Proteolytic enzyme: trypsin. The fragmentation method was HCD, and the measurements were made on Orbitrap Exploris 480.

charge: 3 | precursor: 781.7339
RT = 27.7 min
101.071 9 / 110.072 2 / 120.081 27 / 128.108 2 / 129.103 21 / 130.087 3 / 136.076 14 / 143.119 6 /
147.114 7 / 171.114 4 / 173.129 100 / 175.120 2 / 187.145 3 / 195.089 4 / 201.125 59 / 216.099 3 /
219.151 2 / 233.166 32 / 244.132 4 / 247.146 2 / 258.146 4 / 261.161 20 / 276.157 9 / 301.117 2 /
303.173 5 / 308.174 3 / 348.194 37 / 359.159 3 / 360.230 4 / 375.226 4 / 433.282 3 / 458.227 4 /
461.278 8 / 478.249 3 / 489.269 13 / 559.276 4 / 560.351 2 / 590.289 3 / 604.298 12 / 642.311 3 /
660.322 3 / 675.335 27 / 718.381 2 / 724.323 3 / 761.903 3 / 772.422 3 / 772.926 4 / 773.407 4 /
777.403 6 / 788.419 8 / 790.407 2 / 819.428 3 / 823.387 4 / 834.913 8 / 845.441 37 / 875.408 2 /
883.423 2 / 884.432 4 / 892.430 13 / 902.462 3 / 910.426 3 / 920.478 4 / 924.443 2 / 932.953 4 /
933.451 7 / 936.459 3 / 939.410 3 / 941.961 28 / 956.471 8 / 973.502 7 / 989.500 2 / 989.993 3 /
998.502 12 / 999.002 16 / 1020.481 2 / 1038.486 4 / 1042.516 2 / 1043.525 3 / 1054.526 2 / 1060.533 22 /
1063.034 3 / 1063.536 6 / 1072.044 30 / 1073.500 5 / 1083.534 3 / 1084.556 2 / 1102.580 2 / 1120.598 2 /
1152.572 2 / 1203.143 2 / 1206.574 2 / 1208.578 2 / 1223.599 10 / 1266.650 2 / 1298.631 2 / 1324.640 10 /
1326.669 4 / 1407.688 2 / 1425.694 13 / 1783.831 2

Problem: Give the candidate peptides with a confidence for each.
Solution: TVFIVDDKTTYSQGLADNVEK [0.99]

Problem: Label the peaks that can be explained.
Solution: 147.114: y1 | 276.157: y2 | 375.226: y3 | 489.269: y4 | 604.298: y5 | 675.335: y6 | 788.419: y7 | 845.441: y8 | 973.502: y9 | 1060.533: y10 | 1223.599: y11 | 1324.640: y12 | 1425.694: y13 | 777.403: y14++ | 834.913: y15++ | 1783.831: y16 | 892.430: y16++ | 941.961: y17++ | 998.502: y18++ | 1072.044: y19++ | 201.125: b2 | 348.194: b3 | 461.278: b4 | 560.351: b5 | 790.407: b7 | 1120.598: b10 | 129.103: y1-H2O | 130.087: y1-NH3 | 258.146: y2-H2O | 956.471: y9-NH3 | 478.249: y9-H2O++ | 1042.516: y10-H2O | 1206.574: y11-NH3 | 1407.688: y13-H2O | 883.423: y16-H2O++ | 932.953: y17-H2O++ | 933.451: y17-NH3++ | 989.500: y18-H2O++ | 989.993: y18-NH3++ | 1063.034: y19-H2O++ | 1102.580: b10-H2O | 173.129: a2 | 433.282: a4 | 143.119: int(GL-CO) | 171.114: int(GL) | 216.099: int(SQ) | 219.151: int(VF-CO) | 233.166: int(FI-CO) | 244.132: int(DK) | 247.146: int(VF) | 261.161: int(FI) | 301.117: int(ADN) | 359.159: int(DDK) | 360.230: int(VFI) | 458.227: int(VDDK) | 101.071: Imm-Q | 120.081: Imm-F | 136.076: Imm-Y | 999.002: y18++ iso1 | 1043.525: y10-H2O iso1 | 1063.536: y19-H2O++ iso1